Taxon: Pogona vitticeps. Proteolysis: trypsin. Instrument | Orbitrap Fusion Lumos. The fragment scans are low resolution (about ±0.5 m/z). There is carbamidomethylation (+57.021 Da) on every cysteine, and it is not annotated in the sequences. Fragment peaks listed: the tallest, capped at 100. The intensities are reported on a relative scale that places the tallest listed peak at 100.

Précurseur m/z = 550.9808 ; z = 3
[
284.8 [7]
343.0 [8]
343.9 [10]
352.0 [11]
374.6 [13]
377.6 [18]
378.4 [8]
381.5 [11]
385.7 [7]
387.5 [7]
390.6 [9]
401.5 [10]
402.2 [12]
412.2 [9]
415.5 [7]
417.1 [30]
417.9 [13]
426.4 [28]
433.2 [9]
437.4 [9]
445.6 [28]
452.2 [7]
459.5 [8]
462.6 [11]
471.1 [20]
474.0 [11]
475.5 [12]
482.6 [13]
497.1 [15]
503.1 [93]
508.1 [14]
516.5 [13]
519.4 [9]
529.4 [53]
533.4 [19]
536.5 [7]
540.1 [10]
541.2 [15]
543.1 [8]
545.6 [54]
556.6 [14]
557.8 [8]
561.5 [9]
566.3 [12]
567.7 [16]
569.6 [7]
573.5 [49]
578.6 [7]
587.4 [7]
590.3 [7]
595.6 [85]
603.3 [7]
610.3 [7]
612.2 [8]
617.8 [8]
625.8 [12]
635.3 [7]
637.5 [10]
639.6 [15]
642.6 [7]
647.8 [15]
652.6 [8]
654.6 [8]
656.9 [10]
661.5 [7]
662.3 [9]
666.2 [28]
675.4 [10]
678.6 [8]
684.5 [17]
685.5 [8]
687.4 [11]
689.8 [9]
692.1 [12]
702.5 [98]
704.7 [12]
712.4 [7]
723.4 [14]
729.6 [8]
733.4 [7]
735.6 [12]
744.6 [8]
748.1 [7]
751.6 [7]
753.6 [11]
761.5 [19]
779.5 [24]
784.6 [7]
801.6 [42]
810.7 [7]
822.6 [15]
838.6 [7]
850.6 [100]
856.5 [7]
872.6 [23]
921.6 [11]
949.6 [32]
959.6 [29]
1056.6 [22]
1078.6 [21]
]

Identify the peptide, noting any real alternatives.
#1 VREPLPSAVEQAAKR, 99%

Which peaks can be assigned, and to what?
y5 at 573.5, y6 at 702.5, y7 at 801.6, y7++ at 401.5, y8 at 872.6, y9 at 959.6, y10 at 1056.6, b7 at 779.5, b8 at 850.6, b9 at 949.6, b9++ at 475.5, b10 at 1078.6, b10++ at 540.1, b12++ at 639.6, y6-H2O at 684.5, b7-H2O at 761.5, b7++ or y11+++ at 390.6, b5 or b11-NH3++ at 595.6, y6-H2O isotope at 685.5

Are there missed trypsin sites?
Missed sites: 2, after R2 and K14.

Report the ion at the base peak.
At m/z 850.6: b8, corresponding to the first 8 residues (VREPLPSA), charge 1+.